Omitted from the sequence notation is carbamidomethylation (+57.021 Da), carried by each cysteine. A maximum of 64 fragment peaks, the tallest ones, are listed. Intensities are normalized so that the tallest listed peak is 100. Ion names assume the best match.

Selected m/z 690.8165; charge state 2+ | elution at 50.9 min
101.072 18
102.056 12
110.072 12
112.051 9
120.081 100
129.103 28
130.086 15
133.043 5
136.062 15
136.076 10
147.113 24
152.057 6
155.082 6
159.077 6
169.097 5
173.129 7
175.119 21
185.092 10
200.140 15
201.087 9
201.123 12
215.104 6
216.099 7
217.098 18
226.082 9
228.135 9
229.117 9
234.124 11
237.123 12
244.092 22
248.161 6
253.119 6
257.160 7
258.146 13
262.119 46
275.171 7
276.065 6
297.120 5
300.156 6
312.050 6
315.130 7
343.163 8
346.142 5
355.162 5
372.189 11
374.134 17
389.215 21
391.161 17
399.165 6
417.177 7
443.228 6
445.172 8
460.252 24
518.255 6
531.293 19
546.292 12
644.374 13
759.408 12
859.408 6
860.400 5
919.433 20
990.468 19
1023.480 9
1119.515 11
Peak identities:
* 101.072 = immonium Q
* 102.056 = immonium E
* 120.081 = immonium F
* 129.103 = y1-H2O
* 130.086 = y1-NH3
* 133.043 = immonium C(cam)
* 147.113 = y1
* 201.087 = internal EA
* 201.123 = internal DL-CO
* 216.099 = internal NE-CO
* 226.082 = internal NE-H2O
* 229.117 = internal DL
* 234.124 = a2
* 244.092 = internal NE
* 257.160 = y2-H2O
* 258.146 = y2-NH3
* 262.119 = b2
* 275.171 = y2
* 276.065 = internal CD
* 297.120 = internal NEA-H2O
* 300.156 = internal DLA
* 315.130 = internal NEA
* 372.189 = y3-NH3
* 374.134 = b3-NH3
* 389.215 = y3
* 391.161 = b3
* 443.228 = y4-NH3
* 445.172 = b4-NH3
* 460.252 = y4
* 531.293 = y5
* 644.374 = y6
* 759.408 = y7
* 919.433 = y8
* 990.468 = y9
* 1119.515 = y10
Candidate peptides:
1) FNEACDLAANQK (99%)
Molecular formula: C57H89N17O21S | Error: +3.2 ppm | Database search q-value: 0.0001 | Source protein: Mitotic checkpoint serine/threonine-protein kinase bub-1 (bub-1, Q21776) | Residues: 976-987 | Species: Caenorhabditis elegans | Measured neutral mass: 1379.618 Da

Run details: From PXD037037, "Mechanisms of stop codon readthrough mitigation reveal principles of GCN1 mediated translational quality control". The study covers Caenorhabditis elegans and Homo sapiens. The enzyme used for digestion was trypsin. For these measurements the instrument was Q Exactive HF and fragmentation was done by HCD.